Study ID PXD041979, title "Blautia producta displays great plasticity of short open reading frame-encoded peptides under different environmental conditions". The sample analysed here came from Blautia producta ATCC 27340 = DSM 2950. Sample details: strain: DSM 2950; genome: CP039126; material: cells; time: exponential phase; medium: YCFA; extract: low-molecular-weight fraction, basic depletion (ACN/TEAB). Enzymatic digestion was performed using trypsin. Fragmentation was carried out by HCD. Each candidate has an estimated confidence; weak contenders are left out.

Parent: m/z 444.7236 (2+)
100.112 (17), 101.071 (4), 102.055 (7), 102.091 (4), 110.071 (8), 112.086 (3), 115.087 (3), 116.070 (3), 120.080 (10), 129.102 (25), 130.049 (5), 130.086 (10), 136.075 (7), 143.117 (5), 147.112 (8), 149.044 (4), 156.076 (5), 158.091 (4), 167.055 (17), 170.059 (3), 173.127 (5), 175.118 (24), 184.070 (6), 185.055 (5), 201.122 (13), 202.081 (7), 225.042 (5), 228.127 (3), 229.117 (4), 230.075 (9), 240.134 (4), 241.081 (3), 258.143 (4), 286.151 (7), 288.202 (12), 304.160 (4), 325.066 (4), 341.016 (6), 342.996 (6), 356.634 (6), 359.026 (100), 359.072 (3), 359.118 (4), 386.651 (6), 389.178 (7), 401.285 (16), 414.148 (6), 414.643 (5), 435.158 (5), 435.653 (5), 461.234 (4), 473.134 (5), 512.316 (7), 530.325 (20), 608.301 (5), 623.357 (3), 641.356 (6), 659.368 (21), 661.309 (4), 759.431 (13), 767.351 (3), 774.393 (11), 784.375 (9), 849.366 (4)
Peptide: NDEELIR, very high
Chemical formula: C36H61N11O15; Mass error: -2.5 ppm; Cleavages seen: 6 of 6; Precursor neutral mass: 887.433 Da; Stretches of unproven order: none
Matched peaks: imm(E) 102.055; imm(R-NH3) 112.086; y1-NH3 158.091; y1 175.118; a2 202.081; b2 230.075; y2 288.202; b3 359.118; y3 401.285; y4-H2O 512.316; y4 530.325; y5-H2O 641.356; y5 659.368; y6 774.393